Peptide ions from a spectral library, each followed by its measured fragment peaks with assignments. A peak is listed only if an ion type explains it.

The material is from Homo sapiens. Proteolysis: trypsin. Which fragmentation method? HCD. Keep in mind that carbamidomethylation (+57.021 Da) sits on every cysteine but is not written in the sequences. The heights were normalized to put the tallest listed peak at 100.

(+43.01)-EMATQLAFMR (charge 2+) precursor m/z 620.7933
86.097 58 L/I immonium
101.071 14 Q immonium
102.055 38 E immonium
112.087 7 R-NH3 immonium
120.081 53 F immonium
145.097 5 int(AT-CO)
155.081 6 int(AT-H2O)
158.091 5 y1-NH3
173.092 17 int(AT)
175.119 45 y1
230.113 11 int(TQ)
276.101 9 a2
283.140 8 int(ATQ-H2O)
286.085 86 b2-H2O
289.133 14 y2-NH3
301.150 8 int(ATQ)
304.096 32 b2
306.159 17 y2
357.122 31 b3-H2O
375.133 8 b3
436.201 9 y3-NH3
453.228 27 y3
458.169 12 b4-H2O
524.265 51 y4
637.349 51 y5
748.379 11 y6-NH3
765.407 39 y6
866.455 64 y7
919.487 7 y8-H2O
920.470 6 y8-NH3
937.491 100 y8
Estimated probability: 0.99